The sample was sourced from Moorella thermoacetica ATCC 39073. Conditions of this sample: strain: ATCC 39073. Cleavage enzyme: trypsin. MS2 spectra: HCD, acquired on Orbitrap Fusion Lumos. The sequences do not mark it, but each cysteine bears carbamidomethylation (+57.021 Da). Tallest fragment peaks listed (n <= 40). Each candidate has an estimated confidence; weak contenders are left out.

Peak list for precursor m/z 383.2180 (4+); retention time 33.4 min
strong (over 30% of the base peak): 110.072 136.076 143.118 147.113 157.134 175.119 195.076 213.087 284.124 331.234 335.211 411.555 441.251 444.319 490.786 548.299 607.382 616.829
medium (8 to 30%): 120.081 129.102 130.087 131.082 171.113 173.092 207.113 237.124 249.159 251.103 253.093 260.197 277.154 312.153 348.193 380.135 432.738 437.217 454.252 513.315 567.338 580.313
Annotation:
mz,ion
175.119,y(1)
513.315,y(5)
335.211,y(6)²⁺
441.251,y(8)²⁺
490.786,y(9)²⁺
548.299,y(10)²⁺
616.829,y(11)²⁺
411.555,y(11)³⁺
432.738,y(8)-NH3²⁺
157.134,a(2)
312.153,DVP internal
437.217,ALHD internal
110.072,immonium H
Suggested sequence: IALHDVPDRPGIAR, 99%
Mods: none
Monoisotopic mass: 1528.8474 Da
Mass error: -2.9 ppm
Share of listed intensity explained: 39%
Bonds covered: 7 of 13
Stretches of unproven order: I1-L3, P7-D8, P10-A13